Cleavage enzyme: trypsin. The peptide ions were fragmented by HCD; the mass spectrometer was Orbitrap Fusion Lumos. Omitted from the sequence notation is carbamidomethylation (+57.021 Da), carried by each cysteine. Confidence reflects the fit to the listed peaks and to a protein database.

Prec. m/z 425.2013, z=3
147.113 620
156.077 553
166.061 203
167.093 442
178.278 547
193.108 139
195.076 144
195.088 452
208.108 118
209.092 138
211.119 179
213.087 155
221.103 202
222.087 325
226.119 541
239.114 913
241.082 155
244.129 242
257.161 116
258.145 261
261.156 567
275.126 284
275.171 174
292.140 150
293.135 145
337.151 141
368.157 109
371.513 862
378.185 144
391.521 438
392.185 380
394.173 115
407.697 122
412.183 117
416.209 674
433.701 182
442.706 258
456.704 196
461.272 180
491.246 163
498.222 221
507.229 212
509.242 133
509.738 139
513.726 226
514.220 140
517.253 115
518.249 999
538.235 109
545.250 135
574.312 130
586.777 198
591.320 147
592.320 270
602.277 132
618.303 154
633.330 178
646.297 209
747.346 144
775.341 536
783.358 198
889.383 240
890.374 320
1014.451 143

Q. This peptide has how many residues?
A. A total of 10 residues.

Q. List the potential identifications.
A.
1) THERMQTENK - near certain

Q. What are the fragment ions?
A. {"147.11": "y1", "261.16": "y2", "491.25": "y4", "518.25": "y8++", "586.78": "y9++", "391.52": "y9+++", "239.11": "b2", "368.16": "b3", "783.36": "b6", "392.19": "b6++", "442.71": "b7++", "507.23": "b8++", "244.13": "y2-NH3", "602.28": "y5-NH3", "509.24": "y8-H2O++", "509.74": "y8-NH3++", "221.10": "b2-H2O", "433.70": "b7-H2O++", "498.22": "b8-H2O++", "211.12": "a2", "416.21": "int RMQ", "517.25": "int RMQT", "545.25": "int ERMQ"}